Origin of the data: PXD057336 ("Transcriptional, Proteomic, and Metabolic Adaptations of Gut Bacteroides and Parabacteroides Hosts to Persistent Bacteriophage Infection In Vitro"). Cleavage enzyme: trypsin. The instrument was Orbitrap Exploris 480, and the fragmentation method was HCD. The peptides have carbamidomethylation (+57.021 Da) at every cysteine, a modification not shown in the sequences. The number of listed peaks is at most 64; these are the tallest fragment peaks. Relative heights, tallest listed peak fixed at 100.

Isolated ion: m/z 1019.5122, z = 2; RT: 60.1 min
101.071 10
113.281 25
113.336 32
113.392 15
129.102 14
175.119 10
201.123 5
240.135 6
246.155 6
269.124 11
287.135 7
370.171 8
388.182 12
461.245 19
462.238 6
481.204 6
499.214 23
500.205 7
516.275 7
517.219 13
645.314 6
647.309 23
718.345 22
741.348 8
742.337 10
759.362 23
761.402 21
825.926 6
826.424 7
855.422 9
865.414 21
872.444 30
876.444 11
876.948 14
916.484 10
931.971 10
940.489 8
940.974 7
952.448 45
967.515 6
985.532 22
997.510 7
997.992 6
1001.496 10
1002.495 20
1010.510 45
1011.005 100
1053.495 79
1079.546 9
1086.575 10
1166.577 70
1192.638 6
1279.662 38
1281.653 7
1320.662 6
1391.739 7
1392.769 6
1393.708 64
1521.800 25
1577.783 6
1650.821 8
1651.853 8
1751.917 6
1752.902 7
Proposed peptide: GTQTEKNLLTSFAGESQAR
Match confidence: 99%
Other possibilities: none in contention
Modified residues: none; Molecular formula: C85H140N26O32; Calculated monoisotopic mass: 2037.0127 Da; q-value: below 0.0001
Identified fragments: 101.071 [immonium Q], 175.119 [y1], 246.155 [y2], 269.124 [b3-H2O], 287.135 [b3], 370.171 [b4-H2O], 388.182 [b4], 461.245 [y4], 499.214 [b5-H2O], 500.205 [b5-NH3], 517.219 [b5], 645.314 [b6], 647.309 [y6], 718.345 [y7], 741.348 [b7-H2O], 742.337 [b7-NH3], 759.362 [b7], 761.402 [y14^2], 825.926 [y15^2], 826.424 [y15^2 isotope], 855.422 [b8-NH3], 865.414 [y8], 872.444 [b8], 876.444 [y16^2], 876.948 [y16^2 isotope], 931.971 [y17-NH3^2], 940.489 [y17^2], 952.448 [y9], 967.515 [b9-H2O], 985.532 [b9], 1010.510 [p-H2O^2], 1011.005 [p-NH3^2], 1053.495 [y10], 1086.575 [b10], 1166.577 [y11], 1279.662 [y12], 1320.662 [b12], 1393.708 [y13], 1521.800 [y14], 1577.783 [b15], 1650.821 [y15]